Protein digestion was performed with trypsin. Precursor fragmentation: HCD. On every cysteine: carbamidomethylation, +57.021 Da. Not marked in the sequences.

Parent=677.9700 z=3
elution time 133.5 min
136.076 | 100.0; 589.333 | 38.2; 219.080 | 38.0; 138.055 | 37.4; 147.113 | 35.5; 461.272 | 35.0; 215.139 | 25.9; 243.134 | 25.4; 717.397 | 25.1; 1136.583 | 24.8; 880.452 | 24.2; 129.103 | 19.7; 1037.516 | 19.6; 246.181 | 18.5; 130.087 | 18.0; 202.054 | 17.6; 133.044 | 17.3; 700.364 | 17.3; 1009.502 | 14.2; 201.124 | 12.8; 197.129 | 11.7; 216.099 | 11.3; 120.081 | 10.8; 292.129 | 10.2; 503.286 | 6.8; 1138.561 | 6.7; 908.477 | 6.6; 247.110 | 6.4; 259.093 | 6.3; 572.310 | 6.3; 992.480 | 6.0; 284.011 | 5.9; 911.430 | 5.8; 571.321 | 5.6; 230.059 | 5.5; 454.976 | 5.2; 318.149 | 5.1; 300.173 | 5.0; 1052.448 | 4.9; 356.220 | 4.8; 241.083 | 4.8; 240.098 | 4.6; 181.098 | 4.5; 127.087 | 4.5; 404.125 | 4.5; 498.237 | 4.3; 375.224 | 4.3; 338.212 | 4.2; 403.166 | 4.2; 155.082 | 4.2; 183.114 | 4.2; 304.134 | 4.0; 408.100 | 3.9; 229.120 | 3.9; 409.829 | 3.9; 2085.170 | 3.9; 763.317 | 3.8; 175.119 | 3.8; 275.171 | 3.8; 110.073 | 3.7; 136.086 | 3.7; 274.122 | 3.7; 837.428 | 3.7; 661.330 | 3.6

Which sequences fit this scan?
1. ELLCCSMEEYQQSQVK, probability 0.99

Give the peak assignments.
y1-H2O = 129.103, y1-NH3 = 130.087, imm C(cam) = 133.044, imm Y = 136.076, y1 = 147.113, a2 = 215.139, int. QS = 216.099, int. SM = 219.080, int. EE-H2O = 241.083, b2 = 243.134, y2 = 246.181, int. EE = 259.093, int. LC = 274.122, int. YQ = 292.129, b3-H2O = 338.212, b3 = 356.220, int. CCS = 408.100, y4 = 461.272, b4-H2O = 498.237, y5-H2O = 571.321, y5-NH3 = 572.310, y5 = 589.333, y6-NH3 = 700.364, y6 = 717.397, b6 = 763.317, y7 = 880.452, y8-NH3 = 992.480, y8 = 1009.502

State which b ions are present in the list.
b2, b3 and b6.